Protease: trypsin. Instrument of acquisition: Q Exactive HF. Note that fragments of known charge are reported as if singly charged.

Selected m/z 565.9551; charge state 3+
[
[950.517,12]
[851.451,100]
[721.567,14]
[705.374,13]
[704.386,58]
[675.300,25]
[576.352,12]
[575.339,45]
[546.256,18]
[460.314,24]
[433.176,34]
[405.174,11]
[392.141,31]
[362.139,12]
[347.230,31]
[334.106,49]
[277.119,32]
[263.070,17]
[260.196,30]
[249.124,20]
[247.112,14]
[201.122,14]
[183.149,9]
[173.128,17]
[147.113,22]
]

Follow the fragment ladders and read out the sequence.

The precursor sits at m/z 565.9551 with charge 3+, so the neutral mass is 1694.843 Da.

y series | from C-terminus | start H2O + H+ (19.018):
y1 147.113: +128.095 = K
y2 260.196: +113.083 = L/I
y3 347.230: +87.034 = S
y4 460.314: +113.084 = L/I
y5 575.339: +115.025 = D
y6 704.386: +129.047 = E
y7 851.451: +147.065 = F
y8 950.517: +99.066 = V
From the last y ion to the intact peptide (MH+): 745.33 = unidentified residues

From a start of one proton (1.007), the b ions read from the N-terminal end:
b 334.106: +333.099 = a gap, perhaps M(+15.99) + W
b 433.176: +99.070 = V
b 546.256: +113.080 = L/I
b 675.300: +129.044 = E

b 675.300 plus y 950.517 differs from the neutral mass plus two protons by 71.04 = A

That gives (333.099 Da)VLEAVFEDLSLK; these steps do not settle the rest. L is written for L/I.

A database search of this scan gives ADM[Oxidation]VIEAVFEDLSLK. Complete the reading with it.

ADM[Oxidation] accounts for the 333.099 gap (calc. 333.099).
The peptide's calculated mass is 1694.844 Da.

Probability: 99%
Fragment annotation: y1 (147.11), int LS-28 (173.13), int LS (201.12), int M[Oxidation]V (247.11), int FE-28 (249.12), y2 (260.20), int DM[Oxidation] (263.07), int FE (277.12), b3 (334.11), y3 (347.23), int DM[Oxidation]V (362.14), b4 (433.18), y4 (460.31), b5 (546.26), y5 (575.34), b6 (675.30), y6 (704.39), y7 (851.45), y8 (950.52)